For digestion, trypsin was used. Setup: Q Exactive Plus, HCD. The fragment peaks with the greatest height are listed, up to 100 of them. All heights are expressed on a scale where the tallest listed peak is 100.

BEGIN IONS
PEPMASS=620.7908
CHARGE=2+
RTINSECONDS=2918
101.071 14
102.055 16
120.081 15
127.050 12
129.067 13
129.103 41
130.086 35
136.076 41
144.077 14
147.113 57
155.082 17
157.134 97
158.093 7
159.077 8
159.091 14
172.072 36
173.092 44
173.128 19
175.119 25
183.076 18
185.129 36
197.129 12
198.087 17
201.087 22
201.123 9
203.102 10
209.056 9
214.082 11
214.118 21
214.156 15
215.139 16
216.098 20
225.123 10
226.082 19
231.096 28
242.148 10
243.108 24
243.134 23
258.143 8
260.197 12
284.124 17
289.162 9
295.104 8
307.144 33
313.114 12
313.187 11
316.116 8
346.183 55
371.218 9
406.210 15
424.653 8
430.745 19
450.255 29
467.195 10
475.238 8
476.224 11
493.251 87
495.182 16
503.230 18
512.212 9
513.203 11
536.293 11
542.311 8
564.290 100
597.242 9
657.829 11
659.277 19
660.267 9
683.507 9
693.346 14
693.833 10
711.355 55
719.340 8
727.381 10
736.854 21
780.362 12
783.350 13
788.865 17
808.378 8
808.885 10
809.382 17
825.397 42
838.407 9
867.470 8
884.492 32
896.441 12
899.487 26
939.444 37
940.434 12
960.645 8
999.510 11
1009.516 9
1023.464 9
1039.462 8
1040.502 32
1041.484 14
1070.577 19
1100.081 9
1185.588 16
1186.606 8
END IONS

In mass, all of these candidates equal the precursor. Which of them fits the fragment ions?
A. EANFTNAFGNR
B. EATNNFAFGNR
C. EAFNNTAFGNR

It is B, EATNNFAFGNR.

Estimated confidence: firm
Assigned peaks: 102.06 -> a1; 120.08 -> imm(F); 158.09 -> y1-NH3; 173.09 -> a2; 175.12 -> y1; 183.08 -> b2-H2O; 201.09 -> b2; 284.12 -> b3-H2O; 289.16 -> y2; 346.18 -> y3; 475.24 -> y4-H2O; 476.22 -> y4-NH3; 493.25 -> y4; 512.21 -> b5-H2O; 564.29 -> y5; 659.28 -> b6-H2O; 660.27 -> b6-NH3; 711.36 -> y6; 808.38 -> y7-NH3; 825.40 -> y7; 939.44 -> y8; 1023.46 -> y9-NH3